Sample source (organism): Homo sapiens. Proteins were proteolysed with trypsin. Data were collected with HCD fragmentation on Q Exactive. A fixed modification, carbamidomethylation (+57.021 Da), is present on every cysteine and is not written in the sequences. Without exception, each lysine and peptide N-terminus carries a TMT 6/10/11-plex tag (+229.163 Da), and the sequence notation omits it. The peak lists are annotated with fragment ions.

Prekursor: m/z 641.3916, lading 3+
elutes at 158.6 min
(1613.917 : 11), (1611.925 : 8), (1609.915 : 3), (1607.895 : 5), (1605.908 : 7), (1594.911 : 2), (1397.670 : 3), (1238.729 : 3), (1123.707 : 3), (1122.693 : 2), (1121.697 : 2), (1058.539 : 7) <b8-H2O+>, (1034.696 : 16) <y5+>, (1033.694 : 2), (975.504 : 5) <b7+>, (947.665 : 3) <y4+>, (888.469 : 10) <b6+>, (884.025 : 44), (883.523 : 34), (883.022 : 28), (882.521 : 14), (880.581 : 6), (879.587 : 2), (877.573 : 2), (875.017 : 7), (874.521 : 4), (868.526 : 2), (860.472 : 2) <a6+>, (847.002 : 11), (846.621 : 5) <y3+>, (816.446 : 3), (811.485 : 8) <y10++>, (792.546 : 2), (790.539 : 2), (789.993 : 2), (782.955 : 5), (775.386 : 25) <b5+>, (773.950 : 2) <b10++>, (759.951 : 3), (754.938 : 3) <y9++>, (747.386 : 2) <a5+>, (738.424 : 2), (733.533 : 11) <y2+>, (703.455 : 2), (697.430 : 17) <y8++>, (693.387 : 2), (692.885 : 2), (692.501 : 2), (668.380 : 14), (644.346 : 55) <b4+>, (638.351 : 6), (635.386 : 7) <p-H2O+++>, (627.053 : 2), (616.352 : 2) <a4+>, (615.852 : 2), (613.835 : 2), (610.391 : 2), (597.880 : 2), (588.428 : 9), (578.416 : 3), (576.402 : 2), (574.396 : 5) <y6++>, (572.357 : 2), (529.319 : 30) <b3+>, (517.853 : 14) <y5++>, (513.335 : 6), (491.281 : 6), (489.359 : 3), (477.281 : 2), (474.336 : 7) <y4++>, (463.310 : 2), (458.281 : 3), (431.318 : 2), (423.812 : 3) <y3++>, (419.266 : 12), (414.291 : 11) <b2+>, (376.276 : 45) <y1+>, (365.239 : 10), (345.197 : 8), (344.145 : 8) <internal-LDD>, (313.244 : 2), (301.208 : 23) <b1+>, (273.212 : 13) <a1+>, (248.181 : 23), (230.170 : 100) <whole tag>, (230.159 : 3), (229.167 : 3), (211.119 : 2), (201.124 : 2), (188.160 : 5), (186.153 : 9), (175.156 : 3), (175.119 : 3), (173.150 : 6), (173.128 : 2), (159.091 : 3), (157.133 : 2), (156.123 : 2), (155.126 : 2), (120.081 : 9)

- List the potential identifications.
  ALDDMISTLKK (near certain, 99%)

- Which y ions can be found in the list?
  y1, y2, y3, y4, y5, y6, y8, y9 and y10.